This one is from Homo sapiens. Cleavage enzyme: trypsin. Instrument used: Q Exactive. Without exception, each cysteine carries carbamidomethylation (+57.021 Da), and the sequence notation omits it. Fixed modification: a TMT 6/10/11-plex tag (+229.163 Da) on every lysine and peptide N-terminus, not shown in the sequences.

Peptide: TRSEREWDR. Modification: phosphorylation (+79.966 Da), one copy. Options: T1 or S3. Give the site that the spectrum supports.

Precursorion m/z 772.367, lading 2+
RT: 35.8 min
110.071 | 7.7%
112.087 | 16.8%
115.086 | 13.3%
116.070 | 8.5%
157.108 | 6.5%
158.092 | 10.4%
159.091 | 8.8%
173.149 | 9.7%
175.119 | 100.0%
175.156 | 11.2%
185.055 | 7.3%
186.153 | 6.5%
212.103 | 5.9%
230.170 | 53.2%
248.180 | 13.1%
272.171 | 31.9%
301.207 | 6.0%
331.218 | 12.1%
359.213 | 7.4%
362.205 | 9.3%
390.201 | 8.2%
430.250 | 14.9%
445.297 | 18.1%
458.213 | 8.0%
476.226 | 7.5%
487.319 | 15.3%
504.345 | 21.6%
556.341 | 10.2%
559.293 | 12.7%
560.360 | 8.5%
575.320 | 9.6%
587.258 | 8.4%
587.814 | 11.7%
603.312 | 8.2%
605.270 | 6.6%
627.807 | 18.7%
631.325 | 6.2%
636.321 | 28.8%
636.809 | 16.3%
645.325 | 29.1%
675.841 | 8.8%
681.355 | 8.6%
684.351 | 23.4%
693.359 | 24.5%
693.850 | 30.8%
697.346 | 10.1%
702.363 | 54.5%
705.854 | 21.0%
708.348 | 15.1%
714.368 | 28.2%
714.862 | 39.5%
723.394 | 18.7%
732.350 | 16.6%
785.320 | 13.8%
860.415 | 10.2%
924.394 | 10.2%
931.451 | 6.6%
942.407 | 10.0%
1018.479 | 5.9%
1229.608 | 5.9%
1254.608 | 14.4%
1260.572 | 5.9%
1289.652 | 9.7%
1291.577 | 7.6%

Site: S3. Peptide: TRS[Phospho]EREWDR. The evidence from b1+ at 331.218 and b2+ at 487.319 fits S3 and not T1.

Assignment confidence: near certain
What each peak is: 112.087 (imm(R-NH3)), 157.108 (y1-H2O+), 158.092 (y1-NH3+), 159.091 (imm(W)), 175.119 (y1+), 230.170 (cleaved tag), 331.218 (b1+), 458.213 (y3-H2O+), 476.226 (y3+), 487.319 (b2+), 556.341 (b3-H3PO4+), 587.258 (y4-H2O+), 605.270 (y4+), 627.807 (b7++), 636.321 (b8-H3PO4++)